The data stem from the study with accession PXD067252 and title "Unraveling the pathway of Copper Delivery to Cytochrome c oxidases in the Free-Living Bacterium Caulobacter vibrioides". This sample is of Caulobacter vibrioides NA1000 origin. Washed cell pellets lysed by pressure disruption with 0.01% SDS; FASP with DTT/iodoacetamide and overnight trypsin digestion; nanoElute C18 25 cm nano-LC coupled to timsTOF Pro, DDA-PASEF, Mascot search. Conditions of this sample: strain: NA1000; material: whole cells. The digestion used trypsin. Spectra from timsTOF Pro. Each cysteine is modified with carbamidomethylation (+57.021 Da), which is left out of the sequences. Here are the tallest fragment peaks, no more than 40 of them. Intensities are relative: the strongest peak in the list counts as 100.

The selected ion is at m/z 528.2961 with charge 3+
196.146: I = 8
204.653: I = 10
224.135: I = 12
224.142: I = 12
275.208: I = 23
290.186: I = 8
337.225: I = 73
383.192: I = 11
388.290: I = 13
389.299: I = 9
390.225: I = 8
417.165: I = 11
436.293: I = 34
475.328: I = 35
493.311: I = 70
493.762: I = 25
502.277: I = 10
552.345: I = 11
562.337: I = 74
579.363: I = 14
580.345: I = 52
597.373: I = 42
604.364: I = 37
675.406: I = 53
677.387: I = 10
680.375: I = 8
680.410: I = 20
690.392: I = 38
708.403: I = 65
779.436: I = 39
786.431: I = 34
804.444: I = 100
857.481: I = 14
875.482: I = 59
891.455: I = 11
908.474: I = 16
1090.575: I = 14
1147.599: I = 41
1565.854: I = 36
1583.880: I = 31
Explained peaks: none made
Sequence: no reliable match